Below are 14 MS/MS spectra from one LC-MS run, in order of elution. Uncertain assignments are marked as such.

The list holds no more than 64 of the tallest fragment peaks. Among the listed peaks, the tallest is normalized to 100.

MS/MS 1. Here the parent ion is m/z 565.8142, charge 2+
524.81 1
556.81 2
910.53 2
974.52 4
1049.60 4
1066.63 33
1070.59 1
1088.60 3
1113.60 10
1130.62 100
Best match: ATARVRM(+15.99)GPR
Confidence in the match: 0.60
Precursor neutral mass: 1129.614 Da
Ions assigned: prec-H2O++ at 556.81, prec at 1130.62

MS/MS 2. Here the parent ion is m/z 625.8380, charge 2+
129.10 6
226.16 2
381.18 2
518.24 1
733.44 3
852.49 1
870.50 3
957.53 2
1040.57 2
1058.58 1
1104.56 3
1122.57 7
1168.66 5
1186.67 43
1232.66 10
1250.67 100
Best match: RLFTSKHSM(+15.99)K
Confidence in the match: 0.90
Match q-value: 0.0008
Protein's organism: Homo sapiens
Precursor neutral mass: 1249.661 Da
Order taken from the database: R1-K6
Ions assigned: y3 at 381.18, y4 at 518.24, b6 at 733.44, b7 at 870.50, b8 at 957.53, b9 at 1104.56, y1-H2O at 129.10, b7-H2O at 852.49, b9-CH4SO at 1040.57, prec at 1250.67

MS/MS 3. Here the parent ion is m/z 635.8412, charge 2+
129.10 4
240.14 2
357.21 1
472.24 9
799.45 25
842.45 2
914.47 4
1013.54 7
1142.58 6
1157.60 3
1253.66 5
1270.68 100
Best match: KEVDPQGQRTI
Confidence in the match: 0.90
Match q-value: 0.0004
Protein's organism: Homo sapiens
Precursor neutral mass: 1269.668 Da
Order taken from the database: P5-I11
Ions assigned: y7 at 799.45, y8 at 914.47, y9 at 1013.54, y10 at 1142.58, b3 at 357.21, b4 at 472.24, b2-H2O at 240.14, prec at 1270.68

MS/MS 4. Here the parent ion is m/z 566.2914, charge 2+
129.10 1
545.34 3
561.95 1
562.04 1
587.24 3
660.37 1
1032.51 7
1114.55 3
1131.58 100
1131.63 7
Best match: READDARLSV
Confidence in the match: 0.60
Precursor neutral mass: 1130.568 Da
Ions assigned: y5 at 545.34, y6 at 660.37, b5 at 587.24, prec at 1131.58

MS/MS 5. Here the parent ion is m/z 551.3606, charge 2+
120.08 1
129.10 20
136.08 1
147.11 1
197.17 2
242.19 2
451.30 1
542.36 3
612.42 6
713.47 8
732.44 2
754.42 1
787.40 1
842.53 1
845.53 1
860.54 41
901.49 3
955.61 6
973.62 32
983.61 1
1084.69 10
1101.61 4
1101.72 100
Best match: KLFTPRLVK
Confidence in the match: 0.99
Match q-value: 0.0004
Protein's organism: Homo sapiens
Precursor neutral mass: 1100.707 Da
Order taken from the database: P5-V8
Ions assigned: y1 at 147.11, y5 at 612.42, y6 at 713.47, y7 at 860.54, y8 at 973.62, b2 at 242.19, b8 at 955.61, y1-H2O at 129.10, y7-H2O at 842.53, prec-H2O++ at 542.36, prec at 1101.72, imm. F at 120.08

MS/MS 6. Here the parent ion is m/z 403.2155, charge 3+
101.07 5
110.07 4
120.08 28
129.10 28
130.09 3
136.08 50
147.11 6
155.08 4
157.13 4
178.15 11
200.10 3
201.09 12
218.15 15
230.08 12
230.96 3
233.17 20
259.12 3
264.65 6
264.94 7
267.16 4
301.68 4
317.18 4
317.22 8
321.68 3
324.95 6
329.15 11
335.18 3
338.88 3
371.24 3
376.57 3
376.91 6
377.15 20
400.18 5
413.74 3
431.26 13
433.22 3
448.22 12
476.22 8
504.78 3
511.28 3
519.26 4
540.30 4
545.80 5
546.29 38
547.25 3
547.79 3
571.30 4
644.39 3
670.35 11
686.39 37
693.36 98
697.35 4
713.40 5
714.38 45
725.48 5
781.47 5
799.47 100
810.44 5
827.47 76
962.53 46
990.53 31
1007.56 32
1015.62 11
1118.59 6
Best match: RRNTWLYQA
Confidence in the match: 0.99
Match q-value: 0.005
Protein's organism: Homo sapiens
Precursor neutral mass: 1206.625 Da
Order taken from the database: R1-T4
Ions assigned: b4++ at 264.65, b5 at 714.38, b6 at 827.47, b7 at 990.53, b8 at 1118.59, y2-H2O at 200.10, y2-NH3 at 201.09, b4-NH3 at 511.28, b5-NH3 at 697.35, b6-NH3 at 810.44, a5 at 686.39, a6 at 799.47, a7 at 962.53, imm. Q at 101.07, imm. Y at 136.08

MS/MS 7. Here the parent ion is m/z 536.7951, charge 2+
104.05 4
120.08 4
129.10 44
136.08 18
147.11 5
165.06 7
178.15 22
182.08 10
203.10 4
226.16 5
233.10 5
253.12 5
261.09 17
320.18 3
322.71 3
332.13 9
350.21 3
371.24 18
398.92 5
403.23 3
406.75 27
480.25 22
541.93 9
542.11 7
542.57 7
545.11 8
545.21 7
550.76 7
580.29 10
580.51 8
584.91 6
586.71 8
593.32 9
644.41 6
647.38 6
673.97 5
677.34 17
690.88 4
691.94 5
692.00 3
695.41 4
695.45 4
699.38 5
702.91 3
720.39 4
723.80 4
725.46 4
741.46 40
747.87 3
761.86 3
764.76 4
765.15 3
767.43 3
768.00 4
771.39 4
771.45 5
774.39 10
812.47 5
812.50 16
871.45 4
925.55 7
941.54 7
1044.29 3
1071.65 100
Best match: MEAPKIDRI
Confidence in the match: 0.99
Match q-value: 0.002
Protein's organism: Homo sapiens
Precursor neutral mass: 1071.576 Da
Order taken from the database: K5-I6, D7-I9
Ions assigned: y3 at 403.23, y5 at 644.41, y5++ at 322.71, y6 at 741.46, y6++ at 371.24, y7 at 812.50, y7++ at 406.75, y8 at 941.54, b2 at 261.09, b3 at 332.13, a2 at 233.10, imm. M at 104.05

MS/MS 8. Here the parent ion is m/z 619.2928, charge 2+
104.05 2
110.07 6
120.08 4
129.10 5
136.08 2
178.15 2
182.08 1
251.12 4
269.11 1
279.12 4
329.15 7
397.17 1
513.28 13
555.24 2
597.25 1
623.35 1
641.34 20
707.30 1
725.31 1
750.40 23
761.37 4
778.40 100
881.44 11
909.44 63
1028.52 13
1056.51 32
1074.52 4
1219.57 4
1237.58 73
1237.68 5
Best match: RLQDQHMFY
Confidence in the match: 0.99
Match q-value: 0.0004
Protein's organism: Homo sapiens
Precursor neutral mass: 1236.571 Da
Order taken from the database: R1-D4
Ions assigned: y1 at 182.08, y2 at 329.15, y4 at 597.25, y5 at 725.31, b4 at 513.28, b5 at 641.34, b6 at 778.40, b7 at 909.44, b8 at 1056.51, b6-NH3 at 761.37, a6 at 750.40, a7 at 881.44, a8 at 1028.52, prec at 1237.58, internal MF-CO at 251.12, internal HM at 269.11, internal MF at 279.12, internal QHM at 397.17, imm. M at 104.05, imm. H at 110.07, imm. F at 120.08, imm. Y at 136.08

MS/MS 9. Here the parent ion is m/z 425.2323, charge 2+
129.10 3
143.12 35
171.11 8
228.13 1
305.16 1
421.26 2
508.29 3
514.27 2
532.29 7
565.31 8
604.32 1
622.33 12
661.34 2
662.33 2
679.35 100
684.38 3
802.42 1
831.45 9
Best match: GLGGGSVRF
Confidence in the match: 0.99
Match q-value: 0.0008
Protein's organism: Homo sapiens
Precursor neutral mass: 848.450 Da
Order taken from the database: G1-L2, V7-R8
Ions assigned: y3 at 421.26, y4 at 508.29, y5 at 565.31, y6 at 622.33, y7 at 679.35, b2 at 171.11, b3 at 228.13, b8 at 684.38, y2-NH3 at 305.16, y6-H2O at 604.32, y7-H2O at 661.34, y7-NH3 at 662.33, a2 at 143.12

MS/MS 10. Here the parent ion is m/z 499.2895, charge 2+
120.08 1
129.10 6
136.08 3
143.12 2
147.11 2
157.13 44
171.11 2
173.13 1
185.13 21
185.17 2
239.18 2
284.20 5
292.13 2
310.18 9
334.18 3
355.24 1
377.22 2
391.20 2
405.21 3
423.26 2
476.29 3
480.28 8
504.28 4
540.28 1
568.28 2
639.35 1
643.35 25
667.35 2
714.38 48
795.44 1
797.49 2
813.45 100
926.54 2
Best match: AIVAYGLYK
Confidence in the match: 0.99
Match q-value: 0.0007
Protein's organism: Homo sapiens
Precursor neutral mass: 996.564 Da
Order taken from the database: none
Ions assigned: y1 at 147.11, y2 at 310.18, y3 at 423.26, y4 at 480.28, y5 at 643.35, y6 at 714.38, y7 at 813.45, y8 at 926.54, b2 at 185.13, b3 at 284.20, b4 at 355.24, y1-H2O at 129.10, a2 at 157.13, internal VA-CO at 143.12, internal VA at 171.11, internal AYG at 292.13, internal VAY at 334.18, internal VAYG at 391.20, internal AYGL at 405.21, imm. Y at 136.08

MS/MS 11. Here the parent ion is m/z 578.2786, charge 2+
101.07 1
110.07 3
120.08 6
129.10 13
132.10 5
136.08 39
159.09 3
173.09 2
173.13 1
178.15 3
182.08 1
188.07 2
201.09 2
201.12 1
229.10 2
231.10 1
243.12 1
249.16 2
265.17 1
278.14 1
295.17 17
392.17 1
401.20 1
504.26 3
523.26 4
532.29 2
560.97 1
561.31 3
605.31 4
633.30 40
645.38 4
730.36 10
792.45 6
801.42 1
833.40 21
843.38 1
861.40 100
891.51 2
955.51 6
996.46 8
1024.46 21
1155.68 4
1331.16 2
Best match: REAFEPMYI
Confidence in the match: 0.99
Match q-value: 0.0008
Protein's organism: Homo sapiens
Precursor neutral mass: 1154.543 Da
Order taken from the database: R1-F4
Ions assigned: y1 at 132.10, y2 at 295.17, y4 at 523.26, b4 at 504.26, b5 at 633.30, b6 at 730.36, b7 at 861.40, b8 at 1024.46, b7-H2O at 843.38, a5 at 605.31, a7 at 833.40, a8 at 996.46, internal EA-CO at 173.09, internal EA at 201.09, internal PM at 229.10, internal PMY at 392.17, imm. F at 120.08, imm. Y at 136.08

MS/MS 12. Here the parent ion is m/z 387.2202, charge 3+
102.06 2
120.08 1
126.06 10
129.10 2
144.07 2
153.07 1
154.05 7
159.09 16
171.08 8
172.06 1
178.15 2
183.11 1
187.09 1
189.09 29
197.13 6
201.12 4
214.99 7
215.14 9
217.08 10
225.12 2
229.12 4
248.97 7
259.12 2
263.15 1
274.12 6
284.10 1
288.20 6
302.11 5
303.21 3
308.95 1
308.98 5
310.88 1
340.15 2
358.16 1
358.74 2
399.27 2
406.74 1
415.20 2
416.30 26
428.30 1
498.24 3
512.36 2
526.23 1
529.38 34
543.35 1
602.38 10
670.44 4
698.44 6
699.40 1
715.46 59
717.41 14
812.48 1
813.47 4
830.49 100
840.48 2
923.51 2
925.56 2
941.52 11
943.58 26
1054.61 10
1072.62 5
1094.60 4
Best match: SEIDWLKRI
Confidence in the match: 0.99
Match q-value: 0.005
Protein's organism: Homo sapiens
Precursor neutral mass: 1158.639 Da
Order taken from the database: R8-I9
Ions assigned: y2 at 288.20, y3 at 416.30, y4 at 529.38, y5 at 715.46, y6 at 830.49, y7 at 943.58, y8 at 1072.62, b2 at 217.08, y3-NH3 at 399.27, y4-NH3 at 512.36, y5-NH3 at 698.44, y6-H2O at 812.48, y6-NH3 at 813.47, y6-H2O++ at 406.74, y7-H2O at 925.56, y8-H2O at 1054.61, a2 at 189.09, internal ID-CO at 201.12, internal ID at 229.12, internal DW-CO at 274.12, internal DW at 302.11, internal EID-H2O at 340.15, internal EID at 358.16, internal IDW at 415.20, imm. E at 102.06, imm. W at 159.09

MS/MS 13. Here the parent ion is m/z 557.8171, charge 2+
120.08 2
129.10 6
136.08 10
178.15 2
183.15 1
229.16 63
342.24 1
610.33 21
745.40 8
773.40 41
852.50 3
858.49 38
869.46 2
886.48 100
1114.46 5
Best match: REPLNYLPL
Confidence in the match: 0.90
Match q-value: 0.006
Protein's organism: Homo sapiens
Precursor neutral mass: 1113.620 Da
Order taken from the database: R1-N5, P8-L9
Ions assigned: y2 at 229.16, y3 at 342.24, b5 at 610.33, b6 at 773.40, b7 at 886.48, b7-NH3 at 869.46, a6 at 745.40, a7 at 858.49, imm. Y at 136.08

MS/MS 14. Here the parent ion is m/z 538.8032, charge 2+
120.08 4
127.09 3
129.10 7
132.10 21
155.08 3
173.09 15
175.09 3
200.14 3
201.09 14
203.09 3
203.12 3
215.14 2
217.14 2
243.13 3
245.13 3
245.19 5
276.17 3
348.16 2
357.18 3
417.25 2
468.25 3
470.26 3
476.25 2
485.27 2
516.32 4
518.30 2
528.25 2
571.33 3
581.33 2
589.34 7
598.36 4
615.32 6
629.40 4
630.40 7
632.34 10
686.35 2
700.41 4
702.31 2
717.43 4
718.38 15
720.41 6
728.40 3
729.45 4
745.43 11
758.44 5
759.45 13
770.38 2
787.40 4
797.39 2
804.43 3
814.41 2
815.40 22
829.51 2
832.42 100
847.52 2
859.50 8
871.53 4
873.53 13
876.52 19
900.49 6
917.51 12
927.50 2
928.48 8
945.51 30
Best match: AEFKLENII
Confidence in the match: 0.99
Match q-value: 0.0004
Protein's organism: Homo sapiens
Precursor neutral mass: 1075.592 Da
Order taken from the database: A1-E2
Ions assigned: y1 at 132.10, y2 at 245.19, y6 at 729.45, y7 at 876.52, b2 at 201.09, b3 at 348.16, b4 at 476.25, b5 at 589.34, b6 at 718.38, b7 at 832.42, b8 at 945.51, y4-H2O at 470.26, y7-NH3 at 859.50, b5-H2O at 571.33, b7-H2O at 814.41, b7-NH3 at 815.40, b8-H2O at 927.50, b8-NH3 at 928.48, a2 at 173.09, a7 at 804.43, a8 at 917.51, internal LE-CO at 215.14, internal LE at 243.13, internal FK at 276.17, internal LEN at 357.18, internal KLEN at 485.27, internal EFKL at 518.30, imm. F at 120.08
Likely interfering peptide: AMIELVERL, 2+, precursor 537.31. Ions: b2 at 203.09, y3 at 417.25, y4 at 516.32, y5 at 629.40, y6 at 758.44, y7 at 871.53

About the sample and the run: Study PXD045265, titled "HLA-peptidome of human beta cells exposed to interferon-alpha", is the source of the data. Source species: Homo sapiens. Immunopeptidomics of the human ECN90 beta-cell line, resting or exposed to interferon-alpha, to see how the cytokine changes the HLA class I peptide repertoire. Only interferon-alpha-treated runs are present in this subset, with biological replicates split into odd and even HPLC fractions. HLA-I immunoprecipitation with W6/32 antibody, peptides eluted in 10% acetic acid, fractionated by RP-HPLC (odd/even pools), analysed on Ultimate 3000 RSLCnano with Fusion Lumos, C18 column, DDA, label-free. Recorded for this sample: strain: ECN90 beta-cell line; material: pancreatic beta cells; treatment: interferon-alpha; fraction: even HPLC fractions pool. The experiment did not involve protease digestion of the sample.